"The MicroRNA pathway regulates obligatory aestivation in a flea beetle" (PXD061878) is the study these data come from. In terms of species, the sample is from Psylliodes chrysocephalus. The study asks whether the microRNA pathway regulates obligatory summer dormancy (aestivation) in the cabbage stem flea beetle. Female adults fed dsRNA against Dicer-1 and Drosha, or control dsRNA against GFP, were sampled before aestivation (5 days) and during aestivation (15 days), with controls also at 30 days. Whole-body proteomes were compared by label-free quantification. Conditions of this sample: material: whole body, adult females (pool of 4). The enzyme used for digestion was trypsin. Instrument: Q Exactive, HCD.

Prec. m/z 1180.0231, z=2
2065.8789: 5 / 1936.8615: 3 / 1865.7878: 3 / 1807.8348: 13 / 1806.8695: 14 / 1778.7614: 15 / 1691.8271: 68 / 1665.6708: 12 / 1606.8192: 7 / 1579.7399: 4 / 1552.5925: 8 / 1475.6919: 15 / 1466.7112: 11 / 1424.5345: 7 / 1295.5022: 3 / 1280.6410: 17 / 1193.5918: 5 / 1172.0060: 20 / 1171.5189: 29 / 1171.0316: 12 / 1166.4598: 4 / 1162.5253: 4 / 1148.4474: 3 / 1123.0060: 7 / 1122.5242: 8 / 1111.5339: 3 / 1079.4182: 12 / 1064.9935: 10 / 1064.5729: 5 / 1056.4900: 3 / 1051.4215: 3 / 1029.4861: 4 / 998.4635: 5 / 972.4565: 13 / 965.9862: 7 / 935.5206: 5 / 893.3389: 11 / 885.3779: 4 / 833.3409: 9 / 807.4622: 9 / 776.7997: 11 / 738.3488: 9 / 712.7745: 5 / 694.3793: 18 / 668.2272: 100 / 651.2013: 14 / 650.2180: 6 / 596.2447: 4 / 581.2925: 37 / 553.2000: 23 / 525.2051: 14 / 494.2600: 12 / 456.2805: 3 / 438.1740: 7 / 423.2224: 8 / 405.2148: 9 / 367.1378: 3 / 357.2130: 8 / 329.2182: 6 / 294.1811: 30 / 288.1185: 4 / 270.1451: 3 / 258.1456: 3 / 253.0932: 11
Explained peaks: 294.1811 y2 +FK, 423.2224 y3 +E, 494.2600 y4 +A, 581.2925 y5 +S, 694.3793 y6 +I, 807.4622 y7 +I, 935.5206 y8 +Q, 1064.5729 y9 +E, 1193.5918 y10 +E, 1280.6410 y11 +S, 1466.7112 y12 +W, 1691.8271 y14 +PQ, 1806.8695 y15 +D, 972.4565 y16^2 +H, 1029.4861 y17^2 +N, 1064.9935 y18^2 +A, 1122.5242 y19^2 +D, 553.2000 b5, 668.2272 b6 +D, 893.3389 b8 +PQ, 1079.4182 b9 +W, 1166.4598 b10 +S, 1295.5022 b11 +E, 1424.5345 b12 +E, 712.7745 b12^2, 1552.5925 b13 +Q, 776.7997 b13^2, 1665.6708 b14 +I, 833.3409 b14^2, 1778.7614 b15 +I, 1865.7878 b16 +S, 1936.8615 b17 +A, 2065.8789 b18 +E, 405.2148 y3-H2O, 1056.4900 y18-NH3^2, 650.2180 b6-H2O, 651.2013 b6-NH3, 1148.4474 b10-H2O, 525.2051 a5, 1051.4215 a9, 1171.0316 p-H2O^2, 1171.5189 p-NH3^2, 253.0932 internal HD, 288.1185 internal SAE, 367.1378 internal NHD, 438.1740 internal DANH
Matches: {"DDANHDPQWSEEQIISAEFK": 0.99}
Modifications: none
Formula: C102H147N27O38
Monoisotopic mass: 2358.0400 Da
Precursor error: -3.6 ppm
Intensity explained: 84%
Source protein: PurE domain-containing protein (PSYICH_LOCUS7516, A0A9P0GA29)